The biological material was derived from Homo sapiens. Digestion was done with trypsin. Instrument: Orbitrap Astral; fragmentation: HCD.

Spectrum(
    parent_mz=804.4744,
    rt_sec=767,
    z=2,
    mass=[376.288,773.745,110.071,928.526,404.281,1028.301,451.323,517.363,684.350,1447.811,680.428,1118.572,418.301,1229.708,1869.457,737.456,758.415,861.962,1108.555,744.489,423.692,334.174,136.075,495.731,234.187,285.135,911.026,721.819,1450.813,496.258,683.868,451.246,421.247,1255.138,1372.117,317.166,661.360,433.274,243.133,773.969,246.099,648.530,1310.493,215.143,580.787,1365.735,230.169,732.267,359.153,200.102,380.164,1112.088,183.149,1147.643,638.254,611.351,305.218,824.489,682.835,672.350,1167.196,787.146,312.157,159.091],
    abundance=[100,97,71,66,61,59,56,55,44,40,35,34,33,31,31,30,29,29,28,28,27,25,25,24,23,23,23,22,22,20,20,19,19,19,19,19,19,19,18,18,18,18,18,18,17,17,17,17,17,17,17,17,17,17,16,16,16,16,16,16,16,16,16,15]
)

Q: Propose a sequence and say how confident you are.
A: (tmtpro)-VLYGLFC(cam)K(tmtpro)
How sure: 99%

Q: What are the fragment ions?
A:
136.075,imm Y
334.174,int. LYG
376.288,a1
404.281,b1
451.323,y1
517.363,b2
611.351,y2
680.428,b3
737.456,b4
758.415,y3
928.526,y5

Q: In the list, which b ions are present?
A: b1, b2, b3 and b4.

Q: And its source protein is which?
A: Gamma-parvin (PARVG, Q9HBI0), residues 308 to 315.

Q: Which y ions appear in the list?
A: y1, y2, y3 and y5.